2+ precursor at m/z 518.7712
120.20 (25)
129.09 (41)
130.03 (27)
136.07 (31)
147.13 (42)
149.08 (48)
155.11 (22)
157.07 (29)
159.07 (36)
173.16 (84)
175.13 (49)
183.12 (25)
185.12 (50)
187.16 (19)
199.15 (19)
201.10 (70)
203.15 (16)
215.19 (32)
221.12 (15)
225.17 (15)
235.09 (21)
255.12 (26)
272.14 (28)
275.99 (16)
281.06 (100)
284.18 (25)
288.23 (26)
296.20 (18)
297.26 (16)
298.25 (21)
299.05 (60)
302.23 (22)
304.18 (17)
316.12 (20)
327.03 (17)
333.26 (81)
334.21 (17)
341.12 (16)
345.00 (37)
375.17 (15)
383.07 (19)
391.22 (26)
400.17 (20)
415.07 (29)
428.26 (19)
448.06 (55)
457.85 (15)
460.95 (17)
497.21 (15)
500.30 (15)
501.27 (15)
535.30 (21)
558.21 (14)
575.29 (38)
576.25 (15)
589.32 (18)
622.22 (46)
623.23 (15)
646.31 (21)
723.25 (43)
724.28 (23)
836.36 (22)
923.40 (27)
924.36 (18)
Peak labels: 173.16 a2, 183.12 b2-H2O, 201.10 b2, 288.23 y2, 296.20 b3-H2O, 448.06 y3, 535.30 y4, 589.32 b6, 622.22 y5, 623.23 y5 isotope, 723.25 y6, 724.28 y6 isotope, 836.36 y7, 923.40 y8, 924.36 y8 isotope
Best candidate: ISLTSSC(cam)VK(ac)
Posterior probability: 99%
PTMs: carbamidomethylation on C7 and acetylation on K9
Molecular formula: C43H77N11O16S
Monoisotopic mass: 1035.5270 Da
Matched intensity: 27%
Measured neutral mass: 1035.528 Da

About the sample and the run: Sample: Mus musculus. The measurements were made on Orbitrap Fusion Lumos. Fragment m/z values are accurate only to about 0.5.